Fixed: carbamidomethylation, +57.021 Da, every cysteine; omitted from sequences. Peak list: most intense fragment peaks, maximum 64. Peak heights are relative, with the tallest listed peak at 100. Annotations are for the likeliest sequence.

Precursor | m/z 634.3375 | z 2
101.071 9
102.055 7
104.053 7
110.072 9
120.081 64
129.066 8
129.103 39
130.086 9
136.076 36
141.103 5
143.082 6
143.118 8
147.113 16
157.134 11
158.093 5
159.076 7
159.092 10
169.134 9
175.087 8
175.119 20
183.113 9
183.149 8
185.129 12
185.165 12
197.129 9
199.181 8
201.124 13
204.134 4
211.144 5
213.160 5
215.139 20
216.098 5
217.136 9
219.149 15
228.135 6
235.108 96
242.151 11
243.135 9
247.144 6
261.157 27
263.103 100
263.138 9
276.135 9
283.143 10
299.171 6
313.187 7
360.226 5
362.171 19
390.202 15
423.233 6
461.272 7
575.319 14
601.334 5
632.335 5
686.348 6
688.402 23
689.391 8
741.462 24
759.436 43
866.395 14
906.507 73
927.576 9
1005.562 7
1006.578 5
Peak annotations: {"263.103": "b2", "235.108": "a2", "906.507": "y9", "120.081": "immonium F", "759.436": "y8", "129.103": "y1-H2O", "261.157": "y3", "688.402": "y7", "362.171": "b3", "147.113": "y1", "219.149": "FV-CO internal", "575.319": "y6", "201.124": "TV internal", "185.129": "AL internal", "157.134": "AL-CO internal", "130.086": "y1-NH3", "183.113": "TV-H2O internal", "1005.562": "y10", "461.272": "y5", "247.144": "FV internal", "299.171": "ALN internal", "228.135": "LN internal", "216.098": "NT internal", "360.226": "y4", "204.134": "y2"}
Top candidate: DFVFALNTVGGK
Probability correct: 99%
Modified residues: none
Molecular formula: C59H90N14O17
Mass error: -0.3 ppm
Matched intensity: 62%
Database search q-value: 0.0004
Protein: Putative serine/threonine-protein kinase A (NRKA, Q08942)
Residues: 394-405
Taxon: Trypanosoma brucei
Residues whose order the peaks leave open: D1-F2

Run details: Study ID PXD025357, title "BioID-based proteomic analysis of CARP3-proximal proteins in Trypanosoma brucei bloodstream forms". Sample from Trypanosoma brucei. Sample conditions: material: cells; time: bloodstream form. Protein cleavage by trypsin. Instrument: Q Exactive. These are deconvoluted peaks, so an ion of higher charge, the precursor included, can appear at its 1+ m/z.